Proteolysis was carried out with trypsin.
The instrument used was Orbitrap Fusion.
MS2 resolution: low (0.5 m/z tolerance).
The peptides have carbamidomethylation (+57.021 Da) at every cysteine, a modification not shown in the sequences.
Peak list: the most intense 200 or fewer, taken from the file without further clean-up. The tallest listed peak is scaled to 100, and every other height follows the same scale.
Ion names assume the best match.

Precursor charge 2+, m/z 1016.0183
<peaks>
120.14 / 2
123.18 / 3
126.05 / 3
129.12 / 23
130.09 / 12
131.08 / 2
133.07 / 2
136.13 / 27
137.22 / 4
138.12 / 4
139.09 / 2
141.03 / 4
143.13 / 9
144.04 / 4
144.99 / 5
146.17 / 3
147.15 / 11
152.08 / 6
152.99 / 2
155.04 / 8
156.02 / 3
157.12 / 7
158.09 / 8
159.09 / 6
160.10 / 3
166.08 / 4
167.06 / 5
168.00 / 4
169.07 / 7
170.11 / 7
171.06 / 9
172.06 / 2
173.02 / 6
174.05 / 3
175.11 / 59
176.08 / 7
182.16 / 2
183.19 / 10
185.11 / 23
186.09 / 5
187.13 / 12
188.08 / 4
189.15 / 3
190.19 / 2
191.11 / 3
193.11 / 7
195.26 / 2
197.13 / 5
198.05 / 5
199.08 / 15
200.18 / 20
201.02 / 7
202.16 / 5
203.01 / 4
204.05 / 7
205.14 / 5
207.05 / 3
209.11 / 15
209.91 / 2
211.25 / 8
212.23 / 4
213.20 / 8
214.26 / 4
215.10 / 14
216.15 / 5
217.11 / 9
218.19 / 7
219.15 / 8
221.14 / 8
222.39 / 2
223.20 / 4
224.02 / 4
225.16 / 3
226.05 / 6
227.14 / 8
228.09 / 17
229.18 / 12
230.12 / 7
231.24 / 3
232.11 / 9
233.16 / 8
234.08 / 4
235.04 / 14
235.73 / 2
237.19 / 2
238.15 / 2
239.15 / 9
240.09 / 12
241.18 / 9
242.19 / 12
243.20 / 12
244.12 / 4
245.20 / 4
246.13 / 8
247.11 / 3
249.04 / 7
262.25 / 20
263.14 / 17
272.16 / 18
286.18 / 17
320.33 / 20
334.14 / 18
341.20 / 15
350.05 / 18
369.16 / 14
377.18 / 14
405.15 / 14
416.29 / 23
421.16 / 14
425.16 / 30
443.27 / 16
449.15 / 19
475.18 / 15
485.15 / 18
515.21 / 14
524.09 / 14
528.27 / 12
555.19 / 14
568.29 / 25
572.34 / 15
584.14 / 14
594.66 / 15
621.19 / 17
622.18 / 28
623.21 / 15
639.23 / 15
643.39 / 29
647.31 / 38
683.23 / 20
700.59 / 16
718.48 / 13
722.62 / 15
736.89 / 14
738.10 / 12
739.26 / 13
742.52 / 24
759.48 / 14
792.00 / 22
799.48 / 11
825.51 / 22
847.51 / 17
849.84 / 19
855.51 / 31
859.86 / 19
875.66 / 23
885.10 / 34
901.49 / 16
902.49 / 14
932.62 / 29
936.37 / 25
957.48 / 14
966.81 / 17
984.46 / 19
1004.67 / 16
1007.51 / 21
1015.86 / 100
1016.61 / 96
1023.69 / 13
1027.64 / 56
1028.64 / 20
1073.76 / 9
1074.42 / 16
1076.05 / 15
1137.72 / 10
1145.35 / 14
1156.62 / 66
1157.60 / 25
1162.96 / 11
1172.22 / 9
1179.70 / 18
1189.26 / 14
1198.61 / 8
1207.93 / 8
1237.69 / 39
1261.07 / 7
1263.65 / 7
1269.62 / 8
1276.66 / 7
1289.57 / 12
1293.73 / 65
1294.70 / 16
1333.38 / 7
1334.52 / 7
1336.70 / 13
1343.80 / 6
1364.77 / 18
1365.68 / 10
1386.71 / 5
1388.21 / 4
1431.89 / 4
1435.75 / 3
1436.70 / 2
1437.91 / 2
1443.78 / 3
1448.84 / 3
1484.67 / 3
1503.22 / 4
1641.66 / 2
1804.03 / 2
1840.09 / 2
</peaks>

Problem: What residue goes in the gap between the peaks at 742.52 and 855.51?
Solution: Observed 112.99, residue mass 113.08, matched to leucine or isoleucine (L/I).

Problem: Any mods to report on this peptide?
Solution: No reportable modification.

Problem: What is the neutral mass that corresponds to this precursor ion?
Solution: 2030.022 Da, from (m/z − 1.00728) × 2.

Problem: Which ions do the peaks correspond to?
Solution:
120.14	immonium F
136.13	immonium Y
157.12	y1-18
158.09	y1-17
175.11	y1
245.20	b2-18
263.14	b2
286.18	y2-17
320.33	b3
416.29	y3
421.16	a4
449.15	b4
515.21	y4
568.29	a5
572.34	y5
643.39	y6
647.31	y12^2
683.23	y13^2
718.48	y14^2
742.52	y7
792.00	y15^2
847.51	a8 or y16-18^2
855.51	y8
885.10	y17^2
1007.51	precursor-18^2
1027.64	y10
1028.64	y10 13C
1156.62	y11
1157.60	y11 13C
1276.66	y12-17
1289.57	b12
1293.73	y12
1294.70	y12 13C
1364.77	y13
1365.68	y13 13C
1435.75	y14
1436.70	y14 13C

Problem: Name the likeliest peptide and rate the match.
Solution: VYGEFAAHEGDIVAGVIQR, probability 99%

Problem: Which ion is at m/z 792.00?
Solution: m/z 792.00 is assigned as y15^2, that is, the last 15 residues (FAAHEGDIVAGVIQR), charge 2+.